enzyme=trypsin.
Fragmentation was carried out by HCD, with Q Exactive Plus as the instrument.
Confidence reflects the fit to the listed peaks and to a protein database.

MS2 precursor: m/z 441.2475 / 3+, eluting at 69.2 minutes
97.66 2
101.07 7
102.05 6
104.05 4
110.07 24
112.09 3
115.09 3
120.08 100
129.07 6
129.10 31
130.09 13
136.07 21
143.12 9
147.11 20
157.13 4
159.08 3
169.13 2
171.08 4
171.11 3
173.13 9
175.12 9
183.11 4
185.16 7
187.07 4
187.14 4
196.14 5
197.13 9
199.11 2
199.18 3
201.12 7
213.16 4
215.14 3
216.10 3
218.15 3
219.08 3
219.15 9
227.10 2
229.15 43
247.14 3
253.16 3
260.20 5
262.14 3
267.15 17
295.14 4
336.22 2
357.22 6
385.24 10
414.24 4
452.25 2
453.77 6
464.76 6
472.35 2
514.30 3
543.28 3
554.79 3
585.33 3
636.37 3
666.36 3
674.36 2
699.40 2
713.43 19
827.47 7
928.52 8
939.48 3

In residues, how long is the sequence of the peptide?
It has 11 residues.

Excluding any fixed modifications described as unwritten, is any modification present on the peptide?
No modification to report.

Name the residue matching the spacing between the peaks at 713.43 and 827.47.
With a residue mass of 114.04, asparagine (N) matches the gap of 114.04.

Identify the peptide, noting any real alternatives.
- FFVTNPERLAK (99%)

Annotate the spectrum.
120.08 = immonium F, 129.10 = y1-H2O, 147.11 = y1, 713.43 = y6, 267.15 = a2, 130.09 = y1-NH3, 219.15 = internal FV-CO, 928.52 = y8, 201.12 = y2-NH3, 827.47 = y7, 357.22 = y6^2+, 102.05 = immonium E, 464.76 = y8^2+, 414.24 = y7^2+, 295.14 = b2, 218.15 = y2, 514.30 = y9^2+, 247.14 = internal FV, 112.09 = immonium R-NH3, 216.10 = internal TN, 227.10 = internal PE, 199.11 = internal PE-CO

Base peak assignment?
The peak at m/z 120.08 comes from immonium F, that is, the immonium ion of phenylalanine.